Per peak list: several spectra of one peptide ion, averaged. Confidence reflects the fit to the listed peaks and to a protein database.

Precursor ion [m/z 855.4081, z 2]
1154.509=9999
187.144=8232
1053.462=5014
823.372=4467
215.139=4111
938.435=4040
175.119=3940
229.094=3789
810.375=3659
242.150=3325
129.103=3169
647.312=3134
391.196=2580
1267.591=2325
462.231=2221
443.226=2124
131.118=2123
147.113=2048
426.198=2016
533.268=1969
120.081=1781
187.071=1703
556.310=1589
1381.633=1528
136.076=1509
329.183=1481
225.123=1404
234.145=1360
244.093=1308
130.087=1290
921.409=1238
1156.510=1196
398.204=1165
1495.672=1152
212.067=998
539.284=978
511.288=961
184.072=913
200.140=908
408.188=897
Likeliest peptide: TLNNLTDQYNAASER
P(correct): 0.99
Modified residues: none
Calculated mass: 1708.8016 Da
Backbone bonds with an ion: 12 of 14
Residues the ladder does not order: T1-L2, S13-E14
Interpreted peaks:
  136.08 Y immonium
  175.12 y1
  187.14 a2
  215.14 b2
  229.09 internal-NN
  244.09 internal-DQ
  329.18 b3
  391.20 y3
  426.20 b4-NH3
  443.23 b4
  462.23 y4
  533.27 y5
  539.28 b5-NH3
  556.31 b5
  647.31 y6
  810.38 y7
  921.41 y8-NH3
  938.44 y8
  1053.46 y9
  1154.51 y10
  1267.59 y11
  1381.63 y12
  1495.67 y13

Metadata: The material is from Escherichia coli. Acquired with HCD fragmentation.